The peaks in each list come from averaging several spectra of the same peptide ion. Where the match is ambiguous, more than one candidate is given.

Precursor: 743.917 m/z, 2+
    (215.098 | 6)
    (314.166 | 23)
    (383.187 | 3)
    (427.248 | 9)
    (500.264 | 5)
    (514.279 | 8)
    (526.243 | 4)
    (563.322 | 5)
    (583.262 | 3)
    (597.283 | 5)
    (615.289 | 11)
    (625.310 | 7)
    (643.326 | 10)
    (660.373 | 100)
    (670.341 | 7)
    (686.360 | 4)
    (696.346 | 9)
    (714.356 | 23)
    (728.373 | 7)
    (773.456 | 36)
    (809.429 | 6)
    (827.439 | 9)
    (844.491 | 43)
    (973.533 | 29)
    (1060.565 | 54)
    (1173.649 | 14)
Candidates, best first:
- VDVLSEALPFIQR, probability 0.99
Modified residues: none | Intensity explained: 90% | Bonds covered: 8 of 12 | Stretches of unproven order: V1-D2, F10-R13
Peak assignments:
563.322	y4+
660.373	y5+
773.456	y6+
844.491	y7+
973.533	y8+
1060.565	y9+
1173.649	y10+
215.098	b2+
314.166	b3+
427.248	b4+
514.279	b5+
643.326	b6+
714.356	b7+
827.439	b8+
625.310	b6-H2O+
696.346	b7-H2O+
809.429	b8-H2O+
686.360	a7+

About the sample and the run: This one is from Zea mays. How were the ions fragmented? By CID.